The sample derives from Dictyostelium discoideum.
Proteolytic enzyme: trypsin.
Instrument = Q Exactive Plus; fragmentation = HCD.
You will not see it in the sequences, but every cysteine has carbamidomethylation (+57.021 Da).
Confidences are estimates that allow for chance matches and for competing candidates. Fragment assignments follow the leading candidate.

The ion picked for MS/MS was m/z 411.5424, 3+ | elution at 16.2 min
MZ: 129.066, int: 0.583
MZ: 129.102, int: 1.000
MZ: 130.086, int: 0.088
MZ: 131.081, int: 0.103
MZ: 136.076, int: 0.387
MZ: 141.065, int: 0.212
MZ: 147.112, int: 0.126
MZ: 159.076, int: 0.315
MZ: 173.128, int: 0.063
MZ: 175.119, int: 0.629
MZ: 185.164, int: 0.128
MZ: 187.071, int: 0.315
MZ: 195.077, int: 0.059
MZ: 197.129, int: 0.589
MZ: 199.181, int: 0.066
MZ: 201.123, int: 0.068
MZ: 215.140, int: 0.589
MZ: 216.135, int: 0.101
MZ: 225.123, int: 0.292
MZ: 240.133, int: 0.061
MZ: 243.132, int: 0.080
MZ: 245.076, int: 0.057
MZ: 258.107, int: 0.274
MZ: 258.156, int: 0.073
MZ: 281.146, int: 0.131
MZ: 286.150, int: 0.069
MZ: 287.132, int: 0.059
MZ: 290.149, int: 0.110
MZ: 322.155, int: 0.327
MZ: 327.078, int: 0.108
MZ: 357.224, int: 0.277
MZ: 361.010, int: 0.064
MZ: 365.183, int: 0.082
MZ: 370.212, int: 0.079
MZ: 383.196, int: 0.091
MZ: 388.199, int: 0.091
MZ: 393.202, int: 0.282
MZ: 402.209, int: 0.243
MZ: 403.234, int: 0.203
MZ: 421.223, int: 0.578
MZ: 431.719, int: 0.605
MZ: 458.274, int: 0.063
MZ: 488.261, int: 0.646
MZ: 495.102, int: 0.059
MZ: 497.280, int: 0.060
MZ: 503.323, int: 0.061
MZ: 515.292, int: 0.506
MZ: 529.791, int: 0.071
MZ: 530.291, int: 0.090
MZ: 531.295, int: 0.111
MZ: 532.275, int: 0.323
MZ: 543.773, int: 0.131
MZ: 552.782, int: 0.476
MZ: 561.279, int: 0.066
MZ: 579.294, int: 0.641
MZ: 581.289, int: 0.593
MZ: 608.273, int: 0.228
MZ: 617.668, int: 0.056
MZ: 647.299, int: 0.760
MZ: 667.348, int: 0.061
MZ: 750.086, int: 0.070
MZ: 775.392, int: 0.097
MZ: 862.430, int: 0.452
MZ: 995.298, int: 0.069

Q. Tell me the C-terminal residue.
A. R, that is, arginine.

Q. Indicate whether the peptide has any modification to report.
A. No.

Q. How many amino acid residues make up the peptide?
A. A total of 11 residues.

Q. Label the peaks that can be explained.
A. y1 at 175.119 | y3 at 403.234 | y4 at 532.275 | y5 at 647.299 | y6 at 775.392 | y6^2 at 388.199 | y7 at 862.430 | y7^2 at 431.719 | y8^2 at 488.261 | y9^2 at 552.782 | y10^2 at 581.289 | b2 at 129.066 | b3 at 258.107 | y2-H2O at 286.150 | y2-NH3 at 287.132 | y9-H2O^2 at 543.773

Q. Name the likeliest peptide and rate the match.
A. AGELSKDEVER (0.99)